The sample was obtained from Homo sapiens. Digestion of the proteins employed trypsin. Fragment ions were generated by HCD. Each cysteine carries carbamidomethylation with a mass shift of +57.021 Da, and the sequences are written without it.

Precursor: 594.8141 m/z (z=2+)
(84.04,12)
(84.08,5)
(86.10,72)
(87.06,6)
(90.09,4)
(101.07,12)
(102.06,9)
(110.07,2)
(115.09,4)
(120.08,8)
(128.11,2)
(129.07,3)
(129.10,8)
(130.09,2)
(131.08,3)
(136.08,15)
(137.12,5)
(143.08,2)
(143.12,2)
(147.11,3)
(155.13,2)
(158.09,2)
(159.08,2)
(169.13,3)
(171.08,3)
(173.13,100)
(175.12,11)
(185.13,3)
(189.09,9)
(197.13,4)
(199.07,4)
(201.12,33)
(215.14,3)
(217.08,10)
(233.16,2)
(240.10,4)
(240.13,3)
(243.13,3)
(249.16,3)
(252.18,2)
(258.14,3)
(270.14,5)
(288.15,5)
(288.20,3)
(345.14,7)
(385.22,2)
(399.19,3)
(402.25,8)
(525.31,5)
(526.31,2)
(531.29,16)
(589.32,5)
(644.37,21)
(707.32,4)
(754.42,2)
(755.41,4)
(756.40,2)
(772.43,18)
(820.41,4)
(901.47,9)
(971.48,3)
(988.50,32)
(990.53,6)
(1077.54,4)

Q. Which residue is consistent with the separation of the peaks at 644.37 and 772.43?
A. Delta = 128.06; match: glutamine (Q) (residue mass 128.06).

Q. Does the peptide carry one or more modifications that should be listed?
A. Yes. Present: deamidation on Q4.

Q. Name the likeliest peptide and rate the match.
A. SLSQ[Deamidated]QIENIR
Reliability: near certain

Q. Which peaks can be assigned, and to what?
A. 84.04 [E-H2O immonium]; 86.10 [L/I immonium]; 87.06 [N immonium]; 101.07 [Q immonium]; 102.06 [E immonium]; 158.09 [y1-NH3]; 173.13 [a2]; 175.12 [y1]; 189.09 [int SQ[Deamidated]-CO]; 199.07 [int SQ[Deamidated]-H2O]; 201.12 [b2]; 215.14 [int IE-CO]; 217.08 [int SQ[Deamidated]]; 243.13 [int IE]; 270.14 [b3-H2O]; 288.15 [b3]; 288.20 [y2]; 345.14 [int SQ[Deamidated]Q]; 385.22 [y3-NH3]; 399.19 [b4-H2O]; 402.25 [y3]; 531.29 [y4]; 644.37 [y5]; 754.42 [y6-H2O]; 772.43 [y6]; 901.47 [y7]; 971.48 [y8-NH3]; 988.50 [y8]